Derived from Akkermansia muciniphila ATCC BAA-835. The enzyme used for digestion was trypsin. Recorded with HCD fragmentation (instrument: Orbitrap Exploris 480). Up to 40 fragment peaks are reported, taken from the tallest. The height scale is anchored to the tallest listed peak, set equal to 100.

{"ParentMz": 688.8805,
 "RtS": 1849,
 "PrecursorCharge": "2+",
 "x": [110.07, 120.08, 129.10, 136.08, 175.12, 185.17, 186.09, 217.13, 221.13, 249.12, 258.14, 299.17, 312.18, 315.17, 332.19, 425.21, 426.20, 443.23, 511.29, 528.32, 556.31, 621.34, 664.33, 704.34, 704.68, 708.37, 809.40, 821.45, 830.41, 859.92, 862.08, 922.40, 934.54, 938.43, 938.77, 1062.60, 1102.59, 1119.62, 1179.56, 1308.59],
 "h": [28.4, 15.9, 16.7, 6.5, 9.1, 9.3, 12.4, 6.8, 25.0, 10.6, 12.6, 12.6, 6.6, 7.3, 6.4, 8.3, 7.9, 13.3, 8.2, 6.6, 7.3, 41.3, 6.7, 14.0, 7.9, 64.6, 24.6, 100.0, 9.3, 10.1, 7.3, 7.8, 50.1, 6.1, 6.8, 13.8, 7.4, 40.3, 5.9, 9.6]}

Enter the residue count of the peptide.
Residues: 13.

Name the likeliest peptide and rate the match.
SGIGQILSPSVYR
Probability correct: 0.99

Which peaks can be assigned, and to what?
136.08 -> immonium Y, 175.12 -> y1, 186.09 -> internal-GQ, 258.14 -> b3, 299.17 -> internal-IGQ, 315.17 -> b4, 425.21 -> b5-H2O, 426.20 -> b5-NH3, 443.23 -> b5, 528.32 -> a6, 556.31 -> b6, 621.34 -> y5, 708.37 -> y6, 821.45 -> y7, 934.54 -> y8, 1062.60 -> y9, 1102.59 -> y10-NH3, 1119.62 -> y10

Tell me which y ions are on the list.
y1, y5, y6, y7, y8, y9 and y10.